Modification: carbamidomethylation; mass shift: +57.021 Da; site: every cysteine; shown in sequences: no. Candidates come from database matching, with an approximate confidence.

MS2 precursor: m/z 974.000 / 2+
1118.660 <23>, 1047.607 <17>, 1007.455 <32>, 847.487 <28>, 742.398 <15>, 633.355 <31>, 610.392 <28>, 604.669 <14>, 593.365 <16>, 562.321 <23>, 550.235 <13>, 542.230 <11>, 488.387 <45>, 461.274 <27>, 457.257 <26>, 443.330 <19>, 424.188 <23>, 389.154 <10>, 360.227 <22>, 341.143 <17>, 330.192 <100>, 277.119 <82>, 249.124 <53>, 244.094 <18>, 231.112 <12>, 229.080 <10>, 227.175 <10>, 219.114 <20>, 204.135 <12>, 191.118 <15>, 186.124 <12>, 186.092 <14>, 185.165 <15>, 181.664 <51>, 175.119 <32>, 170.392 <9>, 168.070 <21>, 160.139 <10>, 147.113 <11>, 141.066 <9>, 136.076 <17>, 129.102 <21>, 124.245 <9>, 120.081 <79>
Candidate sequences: {"FEFANGYATVTIATTGVGK": "99%"}
PTMs: none; Monoisotopic mass: 1945.9785 Da; Backbone bonds with an ion: 10 of 18; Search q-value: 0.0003; Protein: Superoxide dismutase [Cu-Zn] (sodC, P9WGE9); Order not fixed by the main ion series: F1-E2, A4-A8, T9-V10, T11-I12, G16-V17
Interpreted peaks: 120.081: immonium F, 129.102: y1-H2O, 136.076: immonium Y, 147.113: y1, 186.124: y2-H2O, 191.118: internal FA-CO, 204.135: y2, 219.114: internal FA, 249.124: a2, 277.119: b2, 360.227: y4, 424.188: b3, 461.274: y5, 562.321: y6, 633.355: y7, 847.487: y9, 1047.607: y11

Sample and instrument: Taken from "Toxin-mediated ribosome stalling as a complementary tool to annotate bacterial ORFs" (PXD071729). organism=Mycobacterium tuberculosis H37Rv. Proteolysis was carried out with trypsin. Spectra were acquired on Orbitrap Eclipse.